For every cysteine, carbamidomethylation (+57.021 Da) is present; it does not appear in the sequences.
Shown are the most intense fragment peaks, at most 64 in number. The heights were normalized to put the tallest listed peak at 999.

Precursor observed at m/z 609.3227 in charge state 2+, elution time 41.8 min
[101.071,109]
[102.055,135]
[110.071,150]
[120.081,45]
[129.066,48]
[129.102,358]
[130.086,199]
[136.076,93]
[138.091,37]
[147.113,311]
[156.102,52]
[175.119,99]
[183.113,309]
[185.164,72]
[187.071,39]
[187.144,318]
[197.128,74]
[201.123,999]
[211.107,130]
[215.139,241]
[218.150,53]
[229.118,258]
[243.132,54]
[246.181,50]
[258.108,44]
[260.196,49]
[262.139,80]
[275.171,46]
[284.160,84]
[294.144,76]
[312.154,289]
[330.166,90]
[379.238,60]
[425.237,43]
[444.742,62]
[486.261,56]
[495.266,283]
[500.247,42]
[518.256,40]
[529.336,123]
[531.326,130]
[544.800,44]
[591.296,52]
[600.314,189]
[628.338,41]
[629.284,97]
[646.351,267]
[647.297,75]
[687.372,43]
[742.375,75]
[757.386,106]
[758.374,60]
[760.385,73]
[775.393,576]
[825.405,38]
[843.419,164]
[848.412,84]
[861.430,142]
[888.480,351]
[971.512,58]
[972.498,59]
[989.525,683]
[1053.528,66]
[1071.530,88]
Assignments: 201.12: a2; 989.53: y8; 775.39: y6; 129.10: y1-H2O; 888.48: y7; 187.14: internal-TL-CO; 147.11: y1; 312.15: b3-H2O; 495.27: y8(2+); 646.35: y5; 229.12: b2; 215.14: internal-TL; 130.09: y1-NH3; 600.31: precursor-H2O(2+); 843.42: b7; 102.06: a1; 211.11: b2-H2O; 531.33: y4; 757.39: y6-H2O; 330.17: b3; 1071.53: b9; 262.14: y2; 197.13: internal-TL-H2O; 1053.53: b9-H2O; 444.74: y7(2+); 758.37: y6-NH3; 972.50: y8-NH3; 971.51: y8-H2O; 486.26: y8-H2O(2+); 243.13: internal-LE; 544.80: y9(2+); 425.24: b4-H2O; 500.25: internal-DRLD; 628.34: y5-H2O; 825.41: b7-H2O
Candidates: {"EVTLEDRLDK": 0.99}
PTMs: none | Formula: C51H88N14O20 | Monoisotopic mass: 1216.6299 Da | Mass error: +0.8 ppm | Explained intensity: 75% | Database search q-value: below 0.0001 | Source protein: Complement C3 (C3, Q2UVX4) | Residues: 1524-1533 | Protein's organism: Bos taurus | Precursor neutral mass: 1216.631 Da

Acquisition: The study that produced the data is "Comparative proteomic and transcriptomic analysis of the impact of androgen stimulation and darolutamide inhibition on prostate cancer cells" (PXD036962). The sample analysed here came from Homo sapiens. Sample details: strain: VCaP; material: prostate cancer cell line. The enzyme used for digestion was trypsin. Acquired on Q Exactive Plus with HCD.